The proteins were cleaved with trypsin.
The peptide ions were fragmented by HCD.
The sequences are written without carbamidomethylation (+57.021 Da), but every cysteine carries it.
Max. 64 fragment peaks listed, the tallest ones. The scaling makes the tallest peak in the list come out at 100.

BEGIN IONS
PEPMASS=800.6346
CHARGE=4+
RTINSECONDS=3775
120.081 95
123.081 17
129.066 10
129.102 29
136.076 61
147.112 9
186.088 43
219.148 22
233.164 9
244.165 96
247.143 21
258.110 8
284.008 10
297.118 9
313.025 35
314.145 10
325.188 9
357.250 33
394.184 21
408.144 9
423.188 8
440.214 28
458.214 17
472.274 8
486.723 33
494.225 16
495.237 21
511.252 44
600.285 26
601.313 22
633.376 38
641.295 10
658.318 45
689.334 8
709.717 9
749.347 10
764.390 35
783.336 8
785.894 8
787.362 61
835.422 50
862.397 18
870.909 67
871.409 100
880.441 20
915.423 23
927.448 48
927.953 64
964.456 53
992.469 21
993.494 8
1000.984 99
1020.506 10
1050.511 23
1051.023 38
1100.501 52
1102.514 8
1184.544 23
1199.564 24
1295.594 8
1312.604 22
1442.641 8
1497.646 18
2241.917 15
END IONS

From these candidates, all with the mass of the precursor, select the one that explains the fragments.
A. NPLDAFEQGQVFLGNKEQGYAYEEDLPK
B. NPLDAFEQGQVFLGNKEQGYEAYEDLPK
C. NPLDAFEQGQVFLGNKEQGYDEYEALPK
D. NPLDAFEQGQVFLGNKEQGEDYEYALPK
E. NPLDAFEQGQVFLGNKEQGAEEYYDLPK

Best fit: B

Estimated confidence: probable, 95%
Assignments: {"y1": 147.112, "y2": 244.165, "y3": 357.250, "y4": 472.274, "y5": 601.313, "y6": 764.390, "y7": 835.422, "y8": 964.456, "y10": 1184.544, "y11": 1312.604, "y15(2+)": 870.909, "y16(2+)": 927.448, "y17(2+)": 1000.984, "y18(2+)": 1050.511, "b3": 325.188, "b4": 440.214, "b5": 511.252, "b6": 658.318, "b7": 787.362, "b8": 915.423, "b10": 1100.501, "b11": 1199.564, "y1-H2O": 129.102, "y11-NH3": 1295.594, "y15-NH3(2+)": 862.397, "y17-NH3(2+)": 992.469, "b4-NH3": 423.188, "b5-NH3": 494.225, "b6-NH3": 641.295, "internal QG": 186.088, "internal VF-CO": 219.148, "internal VF": 247.143, "internal EQ": 258.110, "internal QGQ": 314.145, "F immonium": 120.081, "Y immonium": 136.076, "y15(2+) iso1": 871.409, "y16(2+) iso1": 927.953}